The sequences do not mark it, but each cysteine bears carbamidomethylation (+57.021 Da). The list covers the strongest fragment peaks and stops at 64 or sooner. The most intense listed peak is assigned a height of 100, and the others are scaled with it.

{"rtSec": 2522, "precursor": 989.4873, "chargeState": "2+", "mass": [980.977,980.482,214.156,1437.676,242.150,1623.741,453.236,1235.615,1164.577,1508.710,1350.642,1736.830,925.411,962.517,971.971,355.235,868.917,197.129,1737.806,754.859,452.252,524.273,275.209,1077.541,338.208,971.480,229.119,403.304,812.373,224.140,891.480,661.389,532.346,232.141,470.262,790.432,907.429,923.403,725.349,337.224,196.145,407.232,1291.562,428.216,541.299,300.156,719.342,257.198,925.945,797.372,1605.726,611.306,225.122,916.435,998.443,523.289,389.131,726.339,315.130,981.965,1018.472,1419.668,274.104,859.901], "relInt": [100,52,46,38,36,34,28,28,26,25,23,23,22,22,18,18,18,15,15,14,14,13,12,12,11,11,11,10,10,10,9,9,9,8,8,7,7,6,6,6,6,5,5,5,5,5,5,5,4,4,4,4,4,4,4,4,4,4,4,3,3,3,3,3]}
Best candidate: QLLDASDASDATEEEKKK
Est. probability: 0.99
Other contenders: none
Molecular formula: C81H136N22O35 | Calculated mass: 1976.9538 Da | Precursor error: +3.1 ppm | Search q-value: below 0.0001 | Neutral mass: 1976.960 Da
Assignments:
* 275.209 = y2
* 403.304 = y3
* 532.346 = y4
* 661.389 = y5
* 790.432 = y6
* 891.480 = y7
* 962.517 = y8
* 1077.541 = y9
* 1164.577 = y10
* 1235.615 = y11
* 1350.642 = y12
* 1437.676 = y13
* 719.342 = y13(2+)
* 1508.710 = y14
* 754.859 = y14(2+)
* 1623.741 = y15
* 812.373 = y15(2+)
* 1736.830 = y16
* 868.917 = y16(2+)
* 242.150 = b2
* 355.235 = b3
* 470.262 = b4
* 541.299 = b5
* 916.435 = b17(2+)
* 257.198 = y2-H2O
* 1419.668 = y13-H2O
* 1605.726 = y15-H2O
* 224.140 = b2-H2O
* 225.122 = b2-NH3
* 337.224 = b3-H2O
* 338.208 = b3-NH3
* 452.252 = b4-H2O
* 453.236 = b4-NH3
* 523.289 = b5-H2O
* 524.273 = b5-NH3
* 611.306 = b6-NH3
* 725.349 = b7-H2O
* 726.339 = b7-NH3
* 797.372 = b8-NH3
* 998.443 = b10-H2O
* 907.429 = b17-H2O(2+)
* 214.156 = a2
* 980.482 = precursor-H2O(2+)
* 980.977 = precursor-NH3(2+)
* 229.119 = internal LD
* 274.104 = internal DAS
* 300.156 = internal LDA
* 389.131 = internal DASD

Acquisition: Origin (species): Bombyx mori. The sample: material: whole animal; time: pupa, day 3 post-pupation; stage: pupa. Digest: trypsin. The instrument was Orbitrap Exploris 480, and the fragmentation method was HCD.